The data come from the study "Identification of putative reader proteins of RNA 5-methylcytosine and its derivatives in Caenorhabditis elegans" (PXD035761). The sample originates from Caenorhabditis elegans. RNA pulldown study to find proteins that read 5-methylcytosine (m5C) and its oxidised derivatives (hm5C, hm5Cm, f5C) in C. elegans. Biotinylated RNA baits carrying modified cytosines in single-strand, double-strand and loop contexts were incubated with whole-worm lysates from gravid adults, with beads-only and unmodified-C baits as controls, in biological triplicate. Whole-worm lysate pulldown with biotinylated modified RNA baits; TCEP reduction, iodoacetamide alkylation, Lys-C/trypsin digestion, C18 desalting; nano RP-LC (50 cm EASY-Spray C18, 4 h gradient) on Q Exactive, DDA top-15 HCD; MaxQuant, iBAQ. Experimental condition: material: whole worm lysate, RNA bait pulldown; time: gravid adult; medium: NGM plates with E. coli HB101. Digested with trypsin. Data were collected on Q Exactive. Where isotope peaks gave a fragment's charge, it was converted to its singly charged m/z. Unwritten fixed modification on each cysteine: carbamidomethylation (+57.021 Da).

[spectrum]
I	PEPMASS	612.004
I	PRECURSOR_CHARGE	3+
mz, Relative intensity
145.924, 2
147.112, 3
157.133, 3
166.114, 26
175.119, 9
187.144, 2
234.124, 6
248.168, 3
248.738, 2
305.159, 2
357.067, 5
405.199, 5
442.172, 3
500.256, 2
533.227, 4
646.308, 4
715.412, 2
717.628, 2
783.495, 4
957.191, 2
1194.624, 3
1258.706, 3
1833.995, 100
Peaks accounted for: 175.119 y1 +R; 166.114 y2²⁺ +R; 305.159 y4²⁺ +YD; 405.199 y6²⁺ +AE; 783.495 b7; 1833.995 p
Peptide call: VFRPLVAIEAEYDRR
How sure: 90%
Mods: none
Calculated monoisotopic mass: 1832.9897 Da
Cleavages seen: 5 of 14
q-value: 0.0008
Protein: Regulator of nonsense transcripts 1 (smg-2, O76512)
Residues: 277-291
Protein's organism: Caenorhabditis elegans